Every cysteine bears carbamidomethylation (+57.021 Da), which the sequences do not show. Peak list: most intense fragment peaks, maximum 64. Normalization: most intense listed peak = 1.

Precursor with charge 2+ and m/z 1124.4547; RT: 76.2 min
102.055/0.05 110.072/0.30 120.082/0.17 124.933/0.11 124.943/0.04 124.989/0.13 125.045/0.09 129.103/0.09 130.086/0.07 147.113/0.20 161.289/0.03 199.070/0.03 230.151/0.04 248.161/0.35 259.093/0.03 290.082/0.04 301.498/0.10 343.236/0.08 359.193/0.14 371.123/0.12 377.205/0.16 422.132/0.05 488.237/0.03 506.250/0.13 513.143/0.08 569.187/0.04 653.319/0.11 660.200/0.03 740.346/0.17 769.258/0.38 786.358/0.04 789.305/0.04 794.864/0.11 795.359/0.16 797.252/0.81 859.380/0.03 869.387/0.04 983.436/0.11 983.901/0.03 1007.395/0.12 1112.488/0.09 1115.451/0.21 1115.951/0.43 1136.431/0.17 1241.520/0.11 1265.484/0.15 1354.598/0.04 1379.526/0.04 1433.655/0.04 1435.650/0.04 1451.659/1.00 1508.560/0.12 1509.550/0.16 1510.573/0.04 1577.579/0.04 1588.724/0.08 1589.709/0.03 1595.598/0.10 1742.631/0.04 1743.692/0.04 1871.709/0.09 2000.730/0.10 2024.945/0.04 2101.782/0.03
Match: EN(-17.03)GSCEHPLEENESFEETK (fair)
Neutral mass: 2246.895 Da
What each peak is:
147.113  y1 +K
248.161  y2 +T
377.205  y3 +E
506.250  y4 +E
653.319  y5 +F
740.346  y6 +S
869.387  y7 +E
983.436  y8 +N
1112.488  y9 +E
1241.520  y10 +E
1354.598  y11 +L
1451.659  y12 +P
1588.724  y13 +H
794.864  y13^2
859.380  y14^2 +E
371.123  b4
660.200  b6 +CE
797.252  b7 +H
1007.395  b9 +PL
1136.431  b10 +E
1265.484  b11 +E
1379.526  b12 +N
1508.560  b13 +E
1595.598  b14 +S
1742.631  b15 +F
1871.709  b16 +E
2000.730  b17 +E
2101.782  b18 +T
129.103  y1-H2O
130.086  y1-NH3
230.151  y2-H2O
359.193  y3-H2O
488.237  y4-H2O
1433.655  y12-H2O
786.358  y13-NH3^2
513.143  b5-H2O
1577.579  b14-H2O
789.305  b14-H2O^2
102.055  a1
199.070  a2
769.258  a7
1115.451  prec-H2O^2
1115.951  prec-NH3^2
259.093  int(EE)
290.082  int(CE)
110.072  imm(H)
120.082  imm(F)

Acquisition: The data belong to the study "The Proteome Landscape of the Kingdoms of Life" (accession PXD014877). The sample: organism: Gallus gallus; fraction: high-pH fraction 7. The proteins underwent trypsin digestion. Fragment spectra were generated by HCD and measured on Q Exactive.